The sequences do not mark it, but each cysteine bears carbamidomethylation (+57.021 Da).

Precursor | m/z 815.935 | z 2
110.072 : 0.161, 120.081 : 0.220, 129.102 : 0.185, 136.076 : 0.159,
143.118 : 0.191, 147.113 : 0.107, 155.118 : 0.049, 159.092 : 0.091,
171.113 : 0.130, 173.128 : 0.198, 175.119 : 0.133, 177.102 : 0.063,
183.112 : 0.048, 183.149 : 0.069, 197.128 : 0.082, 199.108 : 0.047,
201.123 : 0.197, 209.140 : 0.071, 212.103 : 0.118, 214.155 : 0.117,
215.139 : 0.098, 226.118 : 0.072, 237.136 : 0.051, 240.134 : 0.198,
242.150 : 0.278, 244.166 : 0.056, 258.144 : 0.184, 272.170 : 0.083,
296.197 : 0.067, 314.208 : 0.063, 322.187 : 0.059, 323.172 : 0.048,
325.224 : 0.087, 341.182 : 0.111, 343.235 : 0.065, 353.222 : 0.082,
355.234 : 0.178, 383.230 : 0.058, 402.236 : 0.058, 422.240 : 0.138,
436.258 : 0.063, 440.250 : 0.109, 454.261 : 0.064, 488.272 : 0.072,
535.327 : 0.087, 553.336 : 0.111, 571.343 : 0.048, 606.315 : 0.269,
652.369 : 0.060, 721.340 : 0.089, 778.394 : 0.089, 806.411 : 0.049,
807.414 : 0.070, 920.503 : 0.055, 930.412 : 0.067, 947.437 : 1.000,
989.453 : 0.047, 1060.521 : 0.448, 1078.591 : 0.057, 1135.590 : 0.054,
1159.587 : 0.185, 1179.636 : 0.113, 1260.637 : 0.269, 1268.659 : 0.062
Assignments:
m/z 947.44: y7
m/z 1060.52: y8
m/z 606.32: y4
m/z 1260.64: y10
m/z 120.08: imm(F)
m/z 240.13: b3-H2O
m/z 173.13: internal SI-CO
m/z 201.12: internal SI
m/z 143.12: a2
m/z 1159.59: y9
m/z 258.14: b3
m/z 110.07: imm(H)
m/z 175.12: y1
m/z 171.11: b2
m/z 553.34: b6-H2O
m/z 215.14: internal IT
m/z 721.34: y5
m/z 353.22: b4-H2O
m/z 197.13: internal IT-H2O
m/z 807.41: precursor-NH3++
m/z 296.20: internal ITV-H2O
m/z 930.41: y7-NH3
m/z 314.21: internal ITV
m/z 322.19: y2
m/z 571.34: b6
m/z 183.11: internal SI-H2O
Assignment: LGSITVLPEDFHFR
Probability: 99%
Modifications: none; Elemental formula: C76H115N19O21; Calculated monoisotopic mass: 1629.8515 Da; Matched intensity: 58%; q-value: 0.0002; From protein: SEA domain-containing protein (GEV33_010996, A0A8J6H4Q5); Location: 514-527; Taxon: Tenebrio molitor; Measured neutral mass: 1629.855 Da

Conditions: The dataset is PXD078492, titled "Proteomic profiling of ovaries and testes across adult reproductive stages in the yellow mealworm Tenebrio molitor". Source organism: Tenebrio molitor. The sample: material: ovary; time: 1 days post-eclosion. Digestion of the proteins employed trypsin. Peptides were fragmented with HCD and the spectra were recorded on Q Exactive HF.